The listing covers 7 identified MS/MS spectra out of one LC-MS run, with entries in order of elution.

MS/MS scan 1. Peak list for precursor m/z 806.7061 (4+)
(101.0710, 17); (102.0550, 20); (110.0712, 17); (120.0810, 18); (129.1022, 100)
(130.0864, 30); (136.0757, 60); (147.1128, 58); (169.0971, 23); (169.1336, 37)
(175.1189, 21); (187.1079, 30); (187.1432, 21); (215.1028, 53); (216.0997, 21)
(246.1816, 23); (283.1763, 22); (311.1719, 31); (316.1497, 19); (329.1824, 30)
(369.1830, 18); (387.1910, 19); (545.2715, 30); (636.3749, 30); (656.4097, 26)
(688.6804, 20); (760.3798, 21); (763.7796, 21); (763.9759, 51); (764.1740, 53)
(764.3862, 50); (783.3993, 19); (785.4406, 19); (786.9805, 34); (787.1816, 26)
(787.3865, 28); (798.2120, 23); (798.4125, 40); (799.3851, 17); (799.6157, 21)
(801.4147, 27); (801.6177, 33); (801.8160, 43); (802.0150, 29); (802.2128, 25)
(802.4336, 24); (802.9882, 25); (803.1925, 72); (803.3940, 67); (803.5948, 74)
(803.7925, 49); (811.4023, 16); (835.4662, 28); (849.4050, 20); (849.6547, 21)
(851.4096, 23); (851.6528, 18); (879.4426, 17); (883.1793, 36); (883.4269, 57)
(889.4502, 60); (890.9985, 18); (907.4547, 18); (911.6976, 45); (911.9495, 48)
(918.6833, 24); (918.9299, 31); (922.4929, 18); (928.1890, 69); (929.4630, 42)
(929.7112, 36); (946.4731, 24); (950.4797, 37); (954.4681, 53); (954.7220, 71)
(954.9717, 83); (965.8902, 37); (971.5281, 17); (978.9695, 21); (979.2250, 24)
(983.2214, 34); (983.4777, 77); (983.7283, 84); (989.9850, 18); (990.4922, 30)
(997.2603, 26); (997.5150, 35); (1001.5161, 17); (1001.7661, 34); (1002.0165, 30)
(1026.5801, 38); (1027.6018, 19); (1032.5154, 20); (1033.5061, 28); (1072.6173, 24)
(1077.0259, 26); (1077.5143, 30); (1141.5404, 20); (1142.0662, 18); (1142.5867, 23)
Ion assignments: 147.1128: y1 +K, 656.4097: y6, 785.4406: y7 +E, 1026.5801: y10 +GAI, 890.9985: y17^2, 928.1890: y27^3, 965.8902: y28^3 +L, 216.0997: b3 +GGT, 329.1824: b4 +I, 971.5281: b20^2, 129.1022: y1-18, 130.0864: y1-17, 311.1719: b4-18, 802.2128: parent-18^4, 101.0710: imm. Q, 102.0550: imm. E, 120.0810: imm. F
Putative IDs: {"GGTILGTVNKGNFAIKVGVDQKGAIEPAVLEK": "90%"}
Calculated monoisotopic mass: 3222.7976 Da; Error: -0.7 ppm; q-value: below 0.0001

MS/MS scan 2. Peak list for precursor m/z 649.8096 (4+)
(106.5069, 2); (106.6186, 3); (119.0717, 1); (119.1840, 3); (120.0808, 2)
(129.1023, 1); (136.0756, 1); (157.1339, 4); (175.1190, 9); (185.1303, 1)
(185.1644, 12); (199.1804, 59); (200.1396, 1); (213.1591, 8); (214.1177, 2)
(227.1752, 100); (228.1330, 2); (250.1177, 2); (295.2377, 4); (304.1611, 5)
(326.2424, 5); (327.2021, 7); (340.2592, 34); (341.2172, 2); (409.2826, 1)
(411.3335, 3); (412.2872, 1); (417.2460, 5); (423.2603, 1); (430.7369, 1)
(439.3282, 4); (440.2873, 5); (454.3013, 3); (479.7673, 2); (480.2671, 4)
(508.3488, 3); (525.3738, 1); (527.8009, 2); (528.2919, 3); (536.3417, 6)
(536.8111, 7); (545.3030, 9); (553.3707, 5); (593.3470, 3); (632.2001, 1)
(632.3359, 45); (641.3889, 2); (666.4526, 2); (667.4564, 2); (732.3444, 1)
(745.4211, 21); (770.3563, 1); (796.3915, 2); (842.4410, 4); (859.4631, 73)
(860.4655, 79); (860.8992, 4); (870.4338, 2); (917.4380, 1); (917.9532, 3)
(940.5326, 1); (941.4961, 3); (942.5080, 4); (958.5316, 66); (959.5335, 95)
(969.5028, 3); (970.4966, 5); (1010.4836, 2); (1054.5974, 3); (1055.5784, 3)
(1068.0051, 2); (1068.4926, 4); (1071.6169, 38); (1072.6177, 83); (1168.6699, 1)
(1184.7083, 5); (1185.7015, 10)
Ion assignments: 732.3444: y11^2, 796.3915: y12^2 +Q, 860.8992: y13^2 +E, 917.4380: y14^2 +I, 1010.4836: y16^2 +GE, 1068.0051: y17^2 +D, 185.1303: b2 +AL, 129.1023: y1-18, 200.1396: y2-18, 157.1339: a2, 120.0808: imm. F, 136.0756: imm. Y
Putative IDs: {"ALNYDGEIEQMERYAFYERAK": "90%"}
Calculated monoisotopic mass: 2595.2064 Da; Error: +1.1 ppm; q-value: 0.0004
Likely co-fragmented peptide: ILIVNLSQLER, 2+, precursor 649.40. Ions: 175.1190: y1, 227.1752: b2, 304.1611: y2, 340.2592: b3, 417.2460: y3, 439.3282: b4, 545.3030: y4, 553.3707: b5, 632.3359: y5, 666.4526: b6, 745.4211: y6, 859.4631: y7, 958.5316: y8, 1071.6169: y9, 1184.7083: y10

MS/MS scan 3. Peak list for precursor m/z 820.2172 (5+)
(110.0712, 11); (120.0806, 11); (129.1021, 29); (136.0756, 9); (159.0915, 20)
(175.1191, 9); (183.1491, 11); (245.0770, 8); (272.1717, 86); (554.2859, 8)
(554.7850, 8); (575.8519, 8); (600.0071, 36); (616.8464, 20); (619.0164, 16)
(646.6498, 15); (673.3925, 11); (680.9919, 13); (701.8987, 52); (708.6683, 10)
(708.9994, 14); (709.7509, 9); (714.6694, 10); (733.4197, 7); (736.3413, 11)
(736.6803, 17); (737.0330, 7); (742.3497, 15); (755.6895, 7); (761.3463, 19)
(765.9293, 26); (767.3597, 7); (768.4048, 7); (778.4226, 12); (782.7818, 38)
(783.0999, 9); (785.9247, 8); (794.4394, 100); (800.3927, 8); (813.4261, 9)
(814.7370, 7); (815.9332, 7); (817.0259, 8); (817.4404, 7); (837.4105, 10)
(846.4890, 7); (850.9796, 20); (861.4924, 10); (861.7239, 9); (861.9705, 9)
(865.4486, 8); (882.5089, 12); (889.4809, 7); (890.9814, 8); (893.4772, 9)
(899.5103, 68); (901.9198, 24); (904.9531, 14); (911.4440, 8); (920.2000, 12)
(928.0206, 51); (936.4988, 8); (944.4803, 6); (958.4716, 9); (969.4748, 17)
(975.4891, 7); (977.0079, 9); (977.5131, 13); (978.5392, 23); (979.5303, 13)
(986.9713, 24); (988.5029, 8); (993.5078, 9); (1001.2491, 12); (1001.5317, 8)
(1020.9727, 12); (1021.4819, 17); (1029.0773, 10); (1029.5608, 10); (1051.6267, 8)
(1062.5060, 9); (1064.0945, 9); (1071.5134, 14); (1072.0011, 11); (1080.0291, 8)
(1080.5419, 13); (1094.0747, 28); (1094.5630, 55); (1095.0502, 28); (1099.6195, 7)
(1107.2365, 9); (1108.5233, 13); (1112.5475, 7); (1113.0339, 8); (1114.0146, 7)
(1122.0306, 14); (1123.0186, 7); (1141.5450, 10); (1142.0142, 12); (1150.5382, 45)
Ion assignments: 175.1191: y1 +R, 616.8464: y12^2, 673.3925: y13^2 +I, 701.8987: y14^2 +G, 765.9293: y15^2 +Q, 794.4394: y16^2 +G, 850.9796: y17^2 +L, 899.5103: y18^2 +P, 600.0071: y18^3, 928.0206: y19^2 +G, 619.0164: y19^3, 978.5392: y20^2 +T, 1029.0773: y21^2 +T, 1107.2365: y32^3, 778.4226: b8, 904.9531: b17^2, 969.4748: b18^2 +E, 646.6498: b18^3, 1020.9727: b19^2 +C, 680.9919: b19^3, 1071.5134: b20^2 +T, 714.6694: b20^3, 1122.0306: b21^2 +T, 1150.5382: b22^2 +G, 767.3597: b22^3, 837.4105: b24^3 +PL, 785.9247: y16-17^2, 1062.5060: b20-18^2, 1113.0339: b21-18^2, 1141.5450: b22-18^2, 1142.0142: b22-17^2, 110.0712: imm. H, 120.0806: imm. F, 1021.4819: b19^2 iso1
Putative IDs: {"KGSITPGHPEFRDTEGVECTTGPLGQGIANAVGFALSARR": "90%"}
Calculated monoisotopic mass: 4096.0549 Da; Error: -1.3 ppm; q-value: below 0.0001

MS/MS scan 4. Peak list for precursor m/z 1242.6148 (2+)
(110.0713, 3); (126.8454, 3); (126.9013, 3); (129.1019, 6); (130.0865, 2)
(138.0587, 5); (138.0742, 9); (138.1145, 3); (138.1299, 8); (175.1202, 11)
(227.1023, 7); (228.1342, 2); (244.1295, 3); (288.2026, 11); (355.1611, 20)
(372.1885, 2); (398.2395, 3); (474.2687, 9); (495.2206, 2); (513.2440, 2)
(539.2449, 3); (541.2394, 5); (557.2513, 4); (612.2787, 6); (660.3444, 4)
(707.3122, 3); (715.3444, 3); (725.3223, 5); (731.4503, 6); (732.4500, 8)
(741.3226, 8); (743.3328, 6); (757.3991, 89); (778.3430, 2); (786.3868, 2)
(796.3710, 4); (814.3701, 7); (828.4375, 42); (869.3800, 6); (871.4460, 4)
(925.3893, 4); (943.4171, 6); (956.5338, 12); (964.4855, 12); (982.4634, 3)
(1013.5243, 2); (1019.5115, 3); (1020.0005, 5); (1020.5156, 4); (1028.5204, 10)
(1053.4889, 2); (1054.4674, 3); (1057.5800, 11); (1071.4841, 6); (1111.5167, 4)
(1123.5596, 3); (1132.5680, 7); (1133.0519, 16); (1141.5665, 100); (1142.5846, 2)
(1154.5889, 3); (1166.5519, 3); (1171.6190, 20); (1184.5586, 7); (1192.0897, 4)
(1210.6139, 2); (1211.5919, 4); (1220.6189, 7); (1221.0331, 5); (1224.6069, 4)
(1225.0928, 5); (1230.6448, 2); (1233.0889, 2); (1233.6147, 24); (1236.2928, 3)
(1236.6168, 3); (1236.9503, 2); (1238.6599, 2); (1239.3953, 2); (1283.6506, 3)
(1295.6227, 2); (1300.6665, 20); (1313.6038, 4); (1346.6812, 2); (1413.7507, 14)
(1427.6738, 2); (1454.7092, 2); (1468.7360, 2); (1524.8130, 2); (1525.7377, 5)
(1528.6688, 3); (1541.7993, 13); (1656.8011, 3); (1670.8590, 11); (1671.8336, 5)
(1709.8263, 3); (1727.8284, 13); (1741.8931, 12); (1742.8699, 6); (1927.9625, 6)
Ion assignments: 175.1202: y1 +R, 288.2026: y2 +I, 474.2687: y4 +GE, 660.3444: y5 +W, 757.3991: y6 +P, 828.4375: y7 +A, 956.5338: y8 +K, 1057.5800: y9 +T, 1171.6190: y10 +N, 1300.6665: y11 +E, 1413.7507: y12 +L, 1541.7993: y13 +Q, 1670.8590: y14 +E, 1741.8931: y15 +A, 871.4460: y15^2, 1927.9625: y16 +W, 964.4855: y16^2, 1028.5204: y17^2 +Q, 1141.5665: y19^2 +PE, 1192.0897: y20^2 +T, 557.2513: b5, 743.3328: b6 +W, 814.3701: b7 +A, 943.4171: b8 +E, 1071.4841: b9 +Q, 1184.5586: b10 +L, 1313.6038: b11 +E, 1528.6688: b13 +NT, 1656.8011: b14 +K, 1727.8284: b15 +A, 1154.5889: y10-17, 1283.6506: y11-17, 1019.5115: y17-18^2, 1020.0005: y17-17^2, 1132.5680: y19-18^2, 1133.0519: y19-17^2, 539.2449: b5-18, 725.3223: b6-18, 796.3710: b7-18, 1054.4674: b9-17, 1166.5519: b10-18, 1709.8263: b15-18, 715.3444: a6, 1233.6147: parent-18^2, 227.1023: int(PE), 355.1611: int(PEQ), 398.2395: int(TKAP), 541.2394: int(PEQW), 612.2787: int(PEQWA), 741.3226: int(PEQWAE)
Putative IDs: {"TTPEQWAEQLENTKAPWGEIR": "99%"}
Calculated monoisotopic mass: 2483.2081 Da; Error: +2.8 ppm; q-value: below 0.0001

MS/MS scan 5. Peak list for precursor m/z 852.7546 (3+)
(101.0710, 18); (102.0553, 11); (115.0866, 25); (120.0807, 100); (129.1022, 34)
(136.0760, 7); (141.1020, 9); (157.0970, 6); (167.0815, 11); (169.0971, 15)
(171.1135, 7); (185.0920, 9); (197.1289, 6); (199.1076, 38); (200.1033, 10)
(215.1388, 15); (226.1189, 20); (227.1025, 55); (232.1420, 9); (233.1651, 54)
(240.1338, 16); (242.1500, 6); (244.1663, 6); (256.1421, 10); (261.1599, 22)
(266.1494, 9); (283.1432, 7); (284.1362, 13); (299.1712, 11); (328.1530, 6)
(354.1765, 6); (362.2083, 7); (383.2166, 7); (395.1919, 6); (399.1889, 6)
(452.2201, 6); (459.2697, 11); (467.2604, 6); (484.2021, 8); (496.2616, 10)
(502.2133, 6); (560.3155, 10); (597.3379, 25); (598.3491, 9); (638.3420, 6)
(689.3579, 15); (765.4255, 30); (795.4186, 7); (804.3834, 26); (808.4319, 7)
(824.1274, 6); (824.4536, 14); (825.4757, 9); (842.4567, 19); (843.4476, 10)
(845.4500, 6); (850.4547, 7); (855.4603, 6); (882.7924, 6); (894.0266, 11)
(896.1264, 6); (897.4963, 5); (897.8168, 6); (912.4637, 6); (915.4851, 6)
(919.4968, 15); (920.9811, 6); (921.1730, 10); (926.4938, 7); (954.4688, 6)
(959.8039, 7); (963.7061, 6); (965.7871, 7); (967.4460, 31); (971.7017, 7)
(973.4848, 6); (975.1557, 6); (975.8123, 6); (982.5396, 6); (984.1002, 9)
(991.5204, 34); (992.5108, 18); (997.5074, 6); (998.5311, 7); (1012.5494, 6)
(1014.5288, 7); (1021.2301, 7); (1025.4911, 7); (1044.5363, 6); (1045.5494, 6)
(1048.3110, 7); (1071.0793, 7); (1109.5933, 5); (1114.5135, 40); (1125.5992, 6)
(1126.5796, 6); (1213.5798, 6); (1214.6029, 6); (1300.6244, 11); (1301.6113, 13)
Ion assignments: 232.1420: y2 +GR, 459.2697: y5 +GAV, 560.3155: y6 +T, 689.3579: y7 +E, 804.3834: y8 +D, 967.4460: y9 +Y, 1114.5135: y10 +F, 1213.5798: y11 +V, 1300.6244: y12 +S, 842.4567: b7, 1125.5992: b9 +PW, 795.4186: b13^2, 824.4536: b7-18, 102.0553: a1, 215.1388: a2, 502.2133: int(PWMS), 101.0710: imm. Q, 120.0807: imm. F, 136.0760: imm. Y
Putative IDs: {"EIEKTLQPWMSVFYDETGAVGR": "99%"}
Calculated monoisotopic mass: 2555.2366 Da; Error: +2.1 ppm; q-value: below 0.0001

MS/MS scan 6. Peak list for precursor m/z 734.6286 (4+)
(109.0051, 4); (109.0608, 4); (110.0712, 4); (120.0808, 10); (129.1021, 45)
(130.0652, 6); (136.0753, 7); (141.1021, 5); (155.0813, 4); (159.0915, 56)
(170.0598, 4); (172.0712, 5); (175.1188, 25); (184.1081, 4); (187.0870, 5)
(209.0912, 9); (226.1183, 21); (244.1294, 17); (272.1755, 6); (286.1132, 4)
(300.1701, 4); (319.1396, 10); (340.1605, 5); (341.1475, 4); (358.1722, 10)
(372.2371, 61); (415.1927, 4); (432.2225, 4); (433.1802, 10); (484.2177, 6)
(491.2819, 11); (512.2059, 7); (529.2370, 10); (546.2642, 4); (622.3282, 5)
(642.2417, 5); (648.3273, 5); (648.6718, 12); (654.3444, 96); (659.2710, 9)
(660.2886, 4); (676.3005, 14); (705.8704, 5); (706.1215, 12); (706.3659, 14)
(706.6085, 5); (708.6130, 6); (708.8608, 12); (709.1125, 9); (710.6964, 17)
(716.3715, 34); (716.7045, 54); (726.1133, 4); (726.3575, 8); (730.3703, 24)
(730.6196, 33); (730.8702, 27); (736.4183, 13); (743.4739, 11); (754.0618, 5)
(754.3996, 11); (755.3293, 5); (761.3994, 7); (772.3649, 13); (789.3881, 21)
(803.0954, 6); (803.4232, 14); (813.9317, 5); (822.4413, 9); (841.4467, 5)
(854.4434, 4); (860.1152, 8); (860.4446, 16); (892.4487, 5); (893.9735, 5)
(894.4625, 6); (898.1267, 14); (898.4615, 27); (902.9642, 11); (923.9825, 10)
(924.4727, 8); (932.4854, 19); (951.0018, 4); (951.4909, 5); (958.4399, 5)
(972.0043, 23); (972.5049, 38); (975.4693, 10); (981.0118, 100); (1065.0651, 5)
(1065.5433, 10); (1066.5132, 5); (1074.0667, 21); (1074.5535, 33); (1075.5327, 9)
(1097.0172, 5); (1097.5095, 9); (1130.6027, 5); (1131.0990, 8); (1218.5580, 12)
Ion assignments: 175.1188: y1 +R, 743.4739: y5, 372.2371: y5^2, 736.4183: y11^2, 491.2819: y11^3, 822.4413: y13^2 +GD, 932.4854: y15^2 +GY, 981.0118: y16^2 +P, 654.3444: y16^3, 716.3715: y17^3 +W, 1130.6027: y18^2 +I, 754.0618: y18^3, 803.0954: y19^3 +F, 860.1152: y21^3 +GN, 898.1267: y22^3 +N, 705.8704: y23^4 +K, 244.1294: b2 +DK, 358.1722: b3 +N, 415.1927: b4 +G, 529.2370: b5 +N, 676.3005: b6 +F, 789.3881: b7 +I, 975.4693: b8 +W, 1097.0172: b19^2, 813.9317: y13-17^2, 923.9825: y15-17^2, 972.0043: y16-18^2, 972.5049: y16-17^2, 1065.5433: y17-17^2, 226.1183: b2-18, 340.1605: b3-18, 341.1475: b3-17, 512.2059: b5-17, 659.2710: b6-17, 772.3649: b7-17, 958.4399: b8-17, 761.3994: a7, 730.3703: parent-17^4, 155.0813: int(PG), 172.0712: int(NG), 272.1755: int(IW-28), 286.1132: int(NGN), 300.1701: int(IW), 319.1396: int(GNF), 432.2225: int(GNFI), 433.1802: int(NGNF), 120.0808: imm. F, 136.0753: imm. Y, 159.0915: imm. W, 706.1215: y23^4 iso1, 706.3659: y23^4 iso2, 716.7045: y17^3 iso1, 730.6196: parent-17^4 iso1, 730.8702: parent-17^4 iso2, 754.3996: y18^3 iso1, 803.4232: y19^3 iso1, 860.4446: y21^3 iso1, 898.4615: y22^3 iso1, 1097.5095: b19^2 iso1, 1131.0990: y18^2 iso1
Putative IDs: {"DKNGNFIWPGYGDNMRVLDWILRR": "99%"}
Calculated monoisotopic mass: 2934.4712 Da; Error: +4.8 ppm; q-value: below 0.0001

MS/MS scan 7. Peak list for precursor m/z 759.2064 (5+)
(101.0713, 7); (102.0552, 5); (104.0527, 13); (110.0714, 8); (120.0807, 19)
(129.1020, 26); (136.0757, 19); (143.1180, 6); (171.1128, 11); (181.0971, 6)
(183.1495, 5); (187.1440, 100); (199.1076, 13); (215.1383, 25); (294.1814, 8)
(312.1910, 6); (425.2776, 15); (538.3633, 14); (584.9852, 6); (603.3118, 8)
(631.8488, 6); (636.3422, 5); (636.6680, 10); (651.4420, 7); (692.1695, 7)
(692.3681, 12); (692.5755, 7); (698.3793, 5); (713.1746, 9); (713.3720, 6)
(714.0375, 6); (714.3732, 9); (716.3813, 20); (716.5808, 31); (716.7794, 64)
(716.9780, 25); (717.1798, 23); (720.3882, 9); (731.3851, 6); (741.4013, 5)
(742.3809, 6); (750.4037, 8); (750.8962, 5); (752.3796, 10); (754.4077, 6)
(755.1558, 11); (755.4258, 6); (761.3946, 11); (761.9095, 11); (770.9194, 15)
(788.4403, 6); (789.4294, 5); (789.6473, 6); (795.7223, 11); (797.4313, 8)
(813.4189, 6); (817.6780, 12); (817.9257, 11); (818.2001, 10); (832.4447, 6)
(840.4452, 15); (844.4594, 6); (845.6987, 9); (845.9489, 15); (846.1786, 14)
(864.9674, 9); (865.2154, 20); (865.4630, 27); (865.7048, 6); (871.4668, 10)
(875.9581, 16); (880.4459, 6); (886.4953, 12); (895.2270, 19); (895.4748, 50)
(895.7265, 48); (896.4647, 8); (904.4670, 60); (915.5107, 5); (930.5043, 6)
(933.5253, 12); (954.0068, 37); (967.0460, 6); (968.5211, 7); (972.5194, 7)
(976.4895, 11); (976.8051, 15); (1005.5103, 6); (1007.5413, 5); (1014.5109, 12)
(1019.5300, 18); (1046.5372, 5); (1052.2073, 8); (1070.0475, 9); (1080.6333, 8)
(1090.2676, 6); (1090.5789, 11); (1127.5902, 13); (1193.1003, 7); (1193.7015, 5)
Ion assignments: 631.8488: y10^2, 840.4452: y14^2, 875.9581: y15^2 +A, 904.4670: y16^2 +G, 603.3118: y16^3, 954.0068: y17^2 +V, 636.3422: y17^3, 1019.5300: y18^2 +M, 1070.0475: y19^2 +T, 1193.1003: y21^2 +MD, 795.7223: y21^3, 976.4895: y26^3, 716.3813: y32^5, 215.1383: b2 +TI, 312.1910: b3 +P, 930.5043: y7-17, 895.4748: y16-18^2, 294.1814: b3-18, 187.1440: a2, 425.2776: int(IPTL), 538.3633: int(PTLLI), 651.4420: int(PTLLII), 101.0713: imm. Q, 102.0552: imm. E, 104.0527: imm. M, 120.0807: imm. F, 716.5808: y32^5 iso1, 716.7794: y32^5 iso2, 716.9780: y32^5 iso3
Putative IDs: {"TIPTLLIIKDGEIMDTMVGASSKDAIMQRLRPFM": "90%"}
Calculated monoisotopic mass: 3790.9858 Da; Error: +2.6 ppm; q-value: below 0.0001

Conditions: Organism(s): Akkermansia muciniphila ATCC BAA-835. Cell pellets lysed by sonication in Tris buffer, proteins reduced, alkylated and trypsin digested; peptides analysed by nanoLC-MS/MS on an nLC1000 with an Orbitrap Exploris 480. The protease here was trypsin. Instrument = Orbitrap Exploris 480; fragmentation = HCD.